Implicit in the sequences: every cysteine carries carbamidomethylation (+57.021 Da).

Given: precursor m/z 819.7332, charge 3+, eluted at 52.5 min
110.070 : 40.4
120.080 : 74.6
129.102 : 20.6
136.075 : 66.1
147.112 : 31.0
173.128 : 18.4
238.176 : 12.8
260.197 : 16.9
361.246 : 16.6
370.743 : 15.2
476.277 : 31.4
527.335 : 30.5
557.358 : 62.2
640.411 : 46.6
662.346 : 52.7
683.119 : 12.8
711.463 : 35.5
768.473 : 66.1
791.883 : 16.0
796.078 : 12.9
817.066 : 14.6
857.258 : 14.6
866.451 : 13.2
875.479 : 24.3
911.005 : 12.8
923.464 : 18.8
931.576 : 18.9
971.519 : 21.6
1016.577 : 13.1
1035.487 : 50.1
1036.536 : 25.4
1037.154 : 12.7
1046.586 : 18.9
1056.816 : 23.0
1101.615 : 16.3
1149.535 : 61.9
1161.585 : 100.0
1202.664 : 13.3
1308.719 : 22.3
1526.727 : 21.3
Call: SGRLLLAGYDDFNCNVWDTLK
How sure: confident
Modified residues: only the fixed ones
Molecular formula: C109H165N29O34S
Calculated monoisotopic mass: 2456.1794 Da
Mass error: -0.7 ppm
Species: Homo sapiens
Precursor neutral mass: 2456.178 Da
Order taken from the database: S1-L5, Y9-D11, N15-V16
Peak assignments: 120.080 imm F, 129.102 y1-H2O, 136.075 imm Y, 147.112 y1, 260.197 y2, 361.246 y3, 476.277 y4, 527.335 b5, 640.411 b6, 662.346 y5, 711.463 b7, 768.473 b8, 791.883 b14²⁺, 875.479 y7, 1035.487 y8, 1149.535 y9, 1161.585 b11

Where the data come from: The material is from Homo sapiens. The peptides come from proteins digested with trypsin. Acquired with HCD fragmentation.